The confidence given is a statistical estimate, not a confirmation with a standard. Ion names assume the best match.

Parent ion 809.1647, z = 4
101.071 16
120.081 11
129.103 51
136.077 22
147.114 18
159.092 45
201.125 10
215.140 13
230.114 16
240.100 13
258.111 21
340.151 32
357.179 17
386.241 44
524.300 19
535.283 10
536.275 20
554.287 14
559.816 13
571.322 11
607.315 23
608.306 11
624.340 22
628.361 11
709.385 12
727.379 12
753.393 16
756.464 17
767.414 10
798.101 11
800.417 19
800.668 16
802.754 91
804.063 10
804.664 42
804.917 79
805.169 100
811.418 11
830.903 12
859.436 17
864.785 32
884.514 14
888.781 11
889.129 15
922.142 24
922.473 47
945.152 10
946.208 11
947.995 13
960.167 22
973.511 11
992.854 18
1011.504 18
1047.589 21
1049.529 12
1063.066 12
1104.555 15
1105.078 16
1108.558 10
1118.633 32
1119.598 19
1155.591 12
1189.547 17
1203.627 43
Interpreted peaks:
* 147.114 = y_1
* 386.241 = y_4
* 628.361 = y_6
* 756.464 = y_7
* 884.514 = y_8
* 1047.589 = y_9
* 524.300 = y_9++
* 1118.633 = y_10
* 559.816 = y_10++
* 709.385 = y_13++
* 1104.555 = y_20++
* 1203.627 = y_22++
* 802.754 = y_22+++
* 864.785 = y_23+++
* 922.142 = y_25+++
* 992.854 = y_27+++
* 258.111 = b_2
* 357.179 = b_3
* 571.322 = b_5
* 129.103 = y_1-H2O
* 201.125 = y_2-NH3
* 240.100 = b_2-H2O
* 340.151 = b_3-NH3
* 554.287 = b_5-NH3
* 624.340 = b_6-H2O
* 811.418 = b_7-NH3
* 1049.529 = b_19-H2O++
* 101.071 = a_1
* 230.114 = a_2
* 804.664 = parent-H2O++++
* 804.917 = parent-NH3++++
* 215.140 = internal LT
* 120.081 = imm. F
* 136.077 = imm. Y
* 159.092 = imm. W
* 805.169 = parent-NH3++++ isotope
* 922.473 = y_25+++ isotope
Likeliest peptide: QEVLTAWPTGKEVDFDEAVAYQKELPAAK, 0.90
Mods: none
Elemental formula: C147H225N35O47
Error: +0.1 ppm
Intensity explained: 73%
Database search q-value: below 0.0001
Organism: Acididesulfobacillus acetoxydans
Measured neutral mass: 3232.630 Da
Order not shown by the fragments: Q1-E2, P8-T9, G10-D16, E17-V19, E24-L25, P26-A28

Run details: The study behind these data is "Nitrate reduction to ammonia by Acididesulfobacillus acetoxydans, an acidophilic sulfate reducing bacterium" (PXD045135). The sample derives from Acididesulfobacillus acetoxydans. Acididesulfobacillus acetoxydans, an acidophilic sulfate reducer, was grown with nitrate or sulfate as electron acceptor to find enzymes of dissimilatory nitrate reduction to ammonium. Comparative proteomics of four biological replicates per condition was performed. Sample details: strain: DSM 29876; material: cells; medium: anoxic basal medium with glycerol and yeast extract; time: mid-exponential phase; treatment: nitrate as electron acceptor (20 mM nitrate). Enzymatic digestion was performed using trypsin. Mass spectrometer: Orbitrap Exploris 480. Fragmentation method: HCD.